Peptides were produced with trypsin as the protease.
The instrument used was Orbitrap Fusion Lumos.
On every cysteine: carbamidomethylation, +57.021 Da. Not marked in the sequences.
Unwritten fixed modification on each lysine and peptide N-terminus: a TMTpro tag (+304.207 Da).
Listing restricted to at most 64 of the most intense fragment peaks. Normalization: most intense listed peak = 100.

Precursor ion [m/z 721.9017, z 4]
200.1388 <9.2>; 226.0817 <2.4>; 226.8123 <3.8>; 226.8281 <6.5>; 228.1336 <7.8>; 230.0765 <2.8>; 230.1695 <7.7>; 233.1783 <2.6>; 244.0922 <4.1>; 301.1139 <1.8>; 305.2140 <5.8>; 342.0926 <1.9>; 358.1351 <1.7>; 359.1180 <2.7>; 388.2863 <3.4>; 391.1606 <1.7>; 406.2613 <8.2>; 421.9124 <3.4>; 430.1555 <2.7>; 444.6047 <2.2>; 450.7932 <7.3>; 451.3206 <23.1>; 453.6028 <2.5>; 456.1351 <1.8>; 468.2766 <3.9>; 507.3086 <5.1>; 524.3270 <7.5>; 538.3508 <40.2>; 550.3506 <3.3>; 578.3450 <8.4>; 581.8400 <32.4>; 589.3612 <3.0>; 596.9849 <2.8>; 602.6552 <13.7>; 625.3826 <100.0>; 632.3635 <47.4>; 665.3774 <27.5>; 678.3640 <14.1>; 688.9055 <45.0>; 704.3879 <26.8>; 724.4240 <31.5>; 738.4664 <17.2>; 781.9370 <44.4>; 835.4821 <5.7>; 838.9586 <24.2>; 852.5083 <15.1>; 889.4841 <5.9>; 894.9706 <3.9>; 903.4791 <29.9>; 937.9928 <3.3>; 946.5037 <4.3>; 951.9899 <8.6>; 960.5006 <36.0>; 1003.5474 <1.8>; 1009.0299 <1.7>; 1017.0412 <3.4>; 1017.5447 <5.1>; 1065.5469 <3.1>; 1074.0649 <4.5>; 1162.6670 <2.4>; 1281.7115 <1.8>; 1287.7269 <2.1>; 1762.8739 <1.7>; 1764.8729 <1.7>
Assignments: {"451.3206": "y1", "538.3508": "y2", "625.3826": "y3", "738.4664": "y4", "852.5083": "y5", "468.2766": "b1", "450.7932": "b2^2", "524.3270": "b3^2", "1162.6670": "b4", "581.8400": "b4^2", "632.3635": "b5^2", "688.9055": "b6^2", "724.4240": "b7^2", "781.9370": "b8^2", "838.9586": "b9^2", "903.4791": "b10^2", "960.5006": "b11^2", "1017.0412": "b12^2", "1074.0649": "b13^2", "835.4821": "y5-NH3", "894.9706": "b10-NH3^2", "951.9899": "b11-NH3^2", "1065.5469": "b13-NH3^2", "200.1388": "int(NL-CO)", "226.0817": "int(NE-H2O)", "228.1336": "int(NL)", "230.0765": "int(DN)", "244.0922": "int(NE)", "301.1139": "int(ADN)", "358.1351": "int(NEN)", "359.1180": "int(DNE)", "430.1555": "int(ADNE)", "305.2140": "cleaved tag", "1017.5447": "b12^2 isotope"}
Interpretation: YKFDTIADNENLNISSK (near certain)
Monoisotopic mass: 2883.5800 Da; Error: -0.8 ppm; Intensity explained: 77%; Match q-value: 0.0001; Stretches of unproven order: none